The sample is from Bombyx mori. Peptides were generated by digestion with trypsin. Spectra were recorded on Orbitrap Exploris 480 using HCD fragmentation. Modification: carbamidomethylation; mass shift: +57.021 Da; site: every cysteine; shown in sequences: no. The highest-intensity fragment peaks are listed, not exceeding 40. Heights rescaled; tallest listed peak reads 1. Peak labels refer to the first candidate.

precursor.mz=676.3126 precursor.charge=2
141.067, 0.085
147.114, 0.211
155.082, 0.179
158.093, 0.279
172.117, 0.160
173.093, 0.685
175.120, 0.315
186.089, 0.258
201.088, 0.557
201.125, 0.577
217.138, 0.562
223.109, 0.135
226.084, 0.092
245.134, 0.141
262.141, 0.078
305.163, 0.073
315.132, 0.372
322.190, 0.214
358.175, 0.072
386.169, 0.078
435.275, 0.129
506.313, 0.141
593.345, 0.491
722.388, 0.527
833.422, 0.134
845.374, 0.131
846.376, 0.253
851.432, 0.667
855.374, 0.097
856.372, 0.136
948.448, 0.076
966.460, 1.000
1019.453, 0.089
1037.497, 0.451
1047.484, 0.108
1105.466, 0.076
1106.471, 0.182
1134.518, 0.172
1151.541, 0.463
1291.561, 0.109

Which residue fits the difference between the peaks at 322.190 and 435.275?
Observed difference: 113.085. Matching residue: leucine or isoleucine (L/I). Residue mass: 113.084.

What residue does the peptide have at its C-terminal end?
Arginine, i.e. R.

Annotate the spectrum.
y1-NH3 (158.093); a2 (173.093); y1 (175.120); int. NA (186.089); b2 (201.088); y2-NH3 (305.163); b3 (315.132); y2 (322.190); a4 (358.175); b4 (386.169); y3 (435.275); y4 (506.313); y5 (593.345); y6 (722.388); y7-H2O (833.422); y7 (851.432); y8-H2O (948.448); y8 (966.460); y9 (1037.497); y10-NH3 (1134.518); y10 (1151.541)

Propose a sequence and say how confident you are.
AENADEESALFR
Confidence: 99%

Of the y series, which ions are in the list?
y1, y2, y3, y4, y5, y6, y7, y8, y9 and y10.

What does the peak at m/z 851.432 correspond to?
The peak at m/z 851.432 is y7: the last 7 residues (EESALFR), charge 1+.